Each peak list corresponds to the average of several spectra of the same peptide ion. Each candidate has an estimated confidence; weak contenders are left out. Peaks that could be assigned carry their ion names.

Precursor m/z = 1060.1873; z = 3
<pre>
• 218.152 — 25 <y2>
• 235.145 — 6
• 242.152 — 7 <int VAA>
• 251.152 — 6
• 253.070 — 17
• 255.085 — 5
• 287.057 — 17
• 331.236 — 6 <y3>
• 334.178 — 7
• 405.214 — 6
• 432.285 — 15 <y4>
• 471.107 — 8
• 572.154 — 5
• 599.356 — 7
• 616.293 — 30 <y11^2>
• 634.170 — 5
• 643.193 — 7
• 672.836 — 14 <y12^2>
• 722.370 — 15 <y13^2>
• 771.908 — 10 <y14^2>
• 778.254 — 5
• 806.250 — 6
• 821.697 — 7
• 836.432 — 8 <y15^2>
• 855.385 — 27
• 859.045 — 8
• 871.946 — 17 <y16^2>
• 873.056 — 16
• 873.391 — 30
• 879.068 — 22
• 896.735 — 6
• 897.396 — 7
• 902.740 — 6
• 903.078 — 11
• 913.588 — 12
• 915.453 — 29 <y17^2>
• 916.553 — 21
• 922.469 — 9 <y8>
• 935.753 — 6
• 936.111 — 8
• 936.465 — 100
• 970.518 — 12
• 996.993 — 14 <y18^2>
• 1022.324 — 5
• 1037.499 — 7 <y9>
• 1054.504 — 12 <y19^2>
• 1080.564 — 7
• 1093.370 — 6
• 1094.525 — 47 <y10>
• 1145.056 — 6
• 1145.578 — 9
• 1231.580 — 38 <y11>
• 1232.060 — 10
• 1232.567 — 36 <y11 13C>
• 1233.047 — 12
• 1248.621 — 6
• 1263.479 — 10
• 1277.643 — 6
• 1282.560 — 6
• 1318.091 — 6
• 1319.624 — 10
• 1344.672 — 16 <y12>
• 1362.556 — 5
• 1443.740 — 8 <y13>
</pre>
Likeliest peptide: GAPKSKVAATC(cam)DYSAEVVLHGDNFNDTIAK
ID confidence: 99%
Alternative assignments: nothing close
Elemental formula: C137H216N38O47S; Theoretical neutral mass: 3177.5401 Da; Share of listed intensity explained: 41%; Bond coverage: 15 of 29; Source protein: L-threonine dehydratase catabolic TdcB (tdcB, P0AGF6); Residues: 108-137; Order not shown by the fragments: G1-C11, N23-D26, A29-K30

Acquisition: Taxonomy: Escherichia coli. Fragmentation by HCD.